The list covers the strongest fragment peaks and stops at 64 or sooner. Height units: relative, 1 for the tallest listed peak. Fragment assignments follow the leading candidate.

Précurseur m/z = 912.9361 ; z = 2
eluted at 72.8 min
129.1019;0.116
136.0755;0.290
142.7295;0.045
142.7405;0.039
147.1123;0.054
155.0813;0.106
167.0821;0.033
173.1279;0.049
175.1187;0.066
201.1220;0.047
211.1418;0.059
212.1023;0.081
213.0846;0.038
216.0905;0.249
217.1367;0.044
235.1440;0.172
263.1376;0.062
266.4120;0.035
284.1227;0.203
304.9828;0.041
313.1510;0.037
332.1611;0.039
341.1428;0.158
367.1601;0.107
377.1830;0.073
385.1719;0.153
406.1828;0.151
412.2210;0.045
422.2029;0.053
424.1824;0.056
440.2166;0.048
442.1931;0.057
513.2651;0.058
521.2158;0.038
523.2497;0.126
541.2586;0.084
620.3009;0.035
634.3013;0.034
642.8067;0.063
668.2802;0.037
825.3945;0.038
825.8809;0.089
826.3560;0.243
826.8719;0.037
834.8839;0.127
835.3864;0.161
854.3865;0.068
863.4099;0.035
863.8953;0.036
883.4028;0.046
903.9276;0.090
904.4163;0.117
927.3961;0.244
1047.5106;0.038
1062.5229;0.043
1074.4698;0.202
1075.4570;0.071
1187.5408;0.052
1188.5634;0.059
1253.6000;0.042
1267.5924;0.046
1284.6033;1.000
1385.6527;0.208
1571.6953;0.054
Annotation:
175.1187: y1+ +R
406.1828: y3+ +C[Carbamidomethyl]A
521.2158: y4+ +D
668.2802: y5+ +F
826.3560: y7+ +GT
927.3961: y8+ +T
1074.4698: y9+ +F
1187.5408: y10+ +L
1284.6033: y11+ +P
642.8067: y11++
1385.6527: y12+ +T
1571.6953: y14+ +GE
834.8839: y15++ +P
863.4099: y16++ +G
440.2166: b5+
541.2586: b6+ +T
1267.5924: y11-NH3+
634.3013: y11-NH3++
825.8809: y15-H2O++
854.3865: y16-H2O++
422.2029: b5-H2O+
523.2497: b6-H2O+
620.3009: b7-H2O+
129.1019: a2+
412.2210: a5+
513.2651: a6+
903.9276: parent-H2O++
904.4163: parent-NH3++
155.0813: int(GP)
211.1418: int(PL)
212.1023: int(GPG)
284.1227: int(PGE)
341.1428: int(GPGE)
385.1719: int(PGET)
835.3864: y15++ M+1
First choice: VGPGETPLFTGTFDC[Carbamidomethyl]AR - 99%
Precursor error: +3.5 ppm
Observed mass: 1823.858 Da

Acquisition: Protease used: trypsin. The spectra come from Q Exactive HF-X, and fragmentation was by HCD.